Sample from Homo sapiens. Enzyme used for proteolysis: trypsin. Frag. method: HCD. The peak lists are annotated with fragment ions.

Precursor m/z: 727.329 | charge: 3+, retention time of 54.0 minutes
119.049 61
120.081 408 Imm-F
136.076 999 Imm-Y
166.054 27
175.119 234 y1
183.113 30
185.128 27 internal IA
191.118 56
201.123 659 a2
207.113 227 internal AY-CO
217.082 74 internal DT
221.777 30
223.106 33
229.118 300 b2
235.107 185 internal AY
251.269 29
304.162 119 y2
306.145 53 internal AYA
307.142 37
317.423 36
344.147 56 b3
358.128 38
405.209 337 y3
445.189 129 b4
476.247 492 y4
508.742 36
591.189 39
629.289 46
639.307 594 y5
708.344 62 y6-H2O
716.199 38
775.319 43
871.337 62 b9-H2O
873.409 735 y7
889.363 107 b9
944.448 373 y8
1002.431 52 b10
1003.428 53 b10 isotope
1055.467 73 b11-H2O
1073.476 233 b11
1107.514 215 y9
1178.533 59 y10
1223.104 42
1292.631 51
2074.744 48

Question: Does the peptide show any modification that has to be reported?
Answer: Modifications to report: none.

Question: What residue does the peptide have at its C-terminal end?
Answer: Arginine, R.

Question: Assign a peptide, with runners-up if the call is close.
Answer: DLDTGSNGEIAYAFSYATER (prob. 99%)

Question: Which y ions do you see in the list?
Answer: y1, y2, y3, y4, y5, y7, y8, y9 and y10.